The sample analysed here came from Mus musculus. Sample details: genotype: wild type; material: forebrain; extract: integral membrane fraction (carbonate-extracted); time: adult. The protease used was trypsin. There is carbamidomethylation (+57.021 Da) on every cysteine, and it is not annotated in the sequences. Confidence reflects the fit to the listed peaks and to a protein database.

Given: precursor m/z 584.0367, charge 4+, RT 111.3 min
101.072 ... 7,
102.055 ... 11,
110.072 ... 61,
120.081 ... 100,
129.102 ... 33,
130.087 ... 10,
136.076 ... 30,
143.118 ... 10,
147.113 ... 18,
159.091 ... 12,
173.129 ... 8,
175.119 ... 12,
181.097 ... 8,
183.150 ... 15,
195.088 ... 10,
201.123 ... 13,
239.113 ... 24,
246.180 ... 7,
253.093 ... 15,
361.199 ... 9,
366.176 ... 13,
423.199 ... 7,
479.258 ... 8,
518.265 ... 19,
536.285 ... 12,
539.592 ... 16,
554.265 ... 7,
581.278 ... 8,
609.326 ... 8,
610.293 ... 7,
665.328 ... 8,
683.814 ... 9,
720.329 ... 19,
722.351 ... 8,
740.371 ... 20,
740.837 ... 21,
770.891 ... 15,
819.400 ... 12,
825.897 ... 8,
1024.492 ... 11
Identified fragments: y1 at 147.11, y2 at 246.18, y5 at 609.33, y10 at 1024.49, y11^2 at 581.28, y14^2 at 740.84, y16^2 at 825.90, b2 at 239.11, b4 at 423.20, b5 at 536.29, b7 at 740.37, y1-H2O at 129.10, y1-NH3 at 130.09, b5-H2O at 518.27, internal SI-CO at 173.13, internal GH at 195.09, internal SI at 201.12, immonium E at 102.06, immonium H at 110.07, immonium F at 120.08, immonium Y at 136.08
Leading candidate: THPSIFGIFDGHGGETAAEYVK
Conf.: secure, 99%
Mods: none
Molecular formula: C106H153N27O33
Calculated mass: 2332.1124 Da
Precursor mass error: +2.3 ppm
Cleavages seen: 11 of 21
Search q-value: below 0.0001
From protein: Protein phosphatase 1L (Ppm1l, Q8BHN0)
Neutral mass: 2332.118 Da